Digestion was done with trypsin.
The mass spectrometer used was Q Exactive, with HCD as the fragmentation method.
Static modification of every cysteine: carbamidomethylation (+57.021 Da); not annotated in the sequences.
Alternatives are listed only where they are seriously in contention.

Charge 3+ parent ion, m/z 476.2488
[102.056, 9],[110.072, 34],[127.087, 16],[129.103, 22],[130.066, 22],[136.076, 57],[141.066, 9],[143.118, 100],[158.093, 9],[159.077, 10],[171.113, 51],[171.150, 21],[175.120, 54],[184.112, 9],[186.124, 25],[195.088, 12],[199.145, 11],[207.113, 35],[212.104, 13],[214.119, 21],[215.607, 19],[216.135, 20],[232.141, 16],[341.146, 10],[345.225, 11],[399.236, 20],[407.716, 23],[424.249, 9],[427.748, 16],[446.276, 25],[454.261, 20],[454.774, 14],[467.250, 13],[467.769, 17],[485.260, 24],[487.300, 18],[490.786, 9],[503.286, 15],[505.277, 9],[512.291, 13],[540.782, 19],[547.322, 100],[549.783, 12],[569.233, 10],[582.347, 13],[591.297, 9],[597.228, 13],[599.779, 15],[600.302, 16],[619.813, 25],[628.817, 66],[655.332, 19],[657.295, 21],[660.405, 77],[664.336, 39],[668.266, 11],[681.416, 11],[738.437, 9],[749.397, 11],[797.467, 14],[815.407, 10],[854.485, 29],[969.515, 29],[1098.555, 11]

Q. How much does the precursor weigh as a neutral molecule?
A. 1425.725 Da, calculated as (m/z − 1.00728) × 3.

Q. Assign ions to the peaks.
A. 102.056 [imm. E], 110.072 [imm. H], 141.066 [internal-GT-H2O], 143.118 [a2], 158.093 [y1-NH3], 159.077 [internal-GT], 171.113 [b2], 175.120 [y1], 195.088 [internal-GH], 232.141 [y2], 345.225 [y3], 399.236 [y7²⁺], 427.748 [y8²⁺], 446.276 [y4], 485.260 [y9²⁺], 540.782 [y10-H2O²⁺], 547.322 [y5], 549.783 [y10²⁺], 591.297 [y11-H2O²⁺], 600.302 [y11²⁺], 619.813 [y12-H2O²⁺], 628.817 [y12²⁺], 655.332 [y13-H2O²⁺], 660.405 [y6], 664.336 [y13²⁺], 797.467 [y7], 854.485 [y8], 969.515 [y9], 1098.555 [y10]

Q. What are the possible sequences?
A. VAGTEDGHITTLGR, confident, 99%

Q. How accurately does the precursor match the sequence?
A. Computed m/z 476.2477, giving +2.4 ppm error.

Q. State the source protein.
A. Aspartokinase (H0S71_01715, A0A7J9NP46), residues 194 to 207; number of other genes with the same peptide: 4.

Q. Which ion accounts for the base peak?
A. The signal at m/z 547.322 is annotated y5: the last 5 residues (TTLGR), charge 1+.

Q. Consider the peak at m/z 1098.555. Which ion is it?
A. Ion y10 is the peak at m/z 1098.555: the last 10 residues (EDGHITTLGR), charge 1+.